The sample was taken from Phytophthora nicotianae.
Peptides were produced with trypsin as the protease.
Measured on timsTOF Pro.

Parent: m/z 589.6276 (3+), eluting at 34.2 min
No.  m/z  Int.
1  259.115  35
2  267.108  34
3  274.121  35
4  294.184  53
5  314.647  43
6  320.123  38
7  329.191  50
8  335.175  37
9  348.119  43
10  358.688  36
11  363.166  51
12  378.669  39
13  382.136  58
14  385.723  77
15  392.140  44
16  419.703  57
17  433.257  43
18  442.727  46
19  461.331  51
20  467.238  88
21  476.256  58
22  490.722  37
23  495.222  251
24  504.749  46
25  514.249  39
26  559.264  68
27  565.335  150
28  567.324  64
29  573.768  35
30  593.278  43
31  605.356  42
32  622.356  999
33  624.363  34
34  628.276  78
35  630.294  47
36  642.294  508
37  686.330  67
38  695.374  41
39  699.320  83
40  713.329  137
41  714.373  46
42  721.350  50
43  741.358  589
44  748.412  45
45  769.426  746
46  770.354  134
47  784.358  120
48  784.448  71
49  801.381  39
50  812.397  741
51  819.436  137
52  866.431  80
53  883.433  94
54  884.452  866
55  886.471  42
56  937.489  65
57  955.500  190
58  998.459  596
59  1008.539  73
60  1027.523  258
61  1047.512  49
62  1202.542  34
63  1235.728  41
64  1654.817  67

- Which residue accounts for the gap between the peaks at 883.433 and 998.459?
  The residue matching the gap of 115.026 is aspartate (D), residue mass 115.027.

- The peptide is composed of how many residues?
  Number of residues: 16.

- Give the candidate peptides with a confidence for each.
  LDHEFVAADFGSAIFK
Posterior probability: 0.99
Could also be: none

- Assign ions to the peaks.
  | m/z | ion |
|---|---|
| 267.108 | HE internal |
| 294.184 | y2 |
| 320.123 | DFG internal |
| 363.166 | FGSA internal |
| 382.136 | DHE internal |
| 442.727 | y8 2+ |
| 490.722 | b9-H2O 2+ |
| 495.222 | b4 |
| 565.335 | y5 |
| 622.356 | y6 |
| 642.294 | b5 |
| 741.358 | b6 |
| 769.426 | y7 |
| 812.397 | b7 |
| 883.433 | b8 |
| 884.452 | y8 |
| 937.489 | y9-H2O |
| 955.500 | y9 |
| 998.459 | b9 |
| 1202.542 | b11 |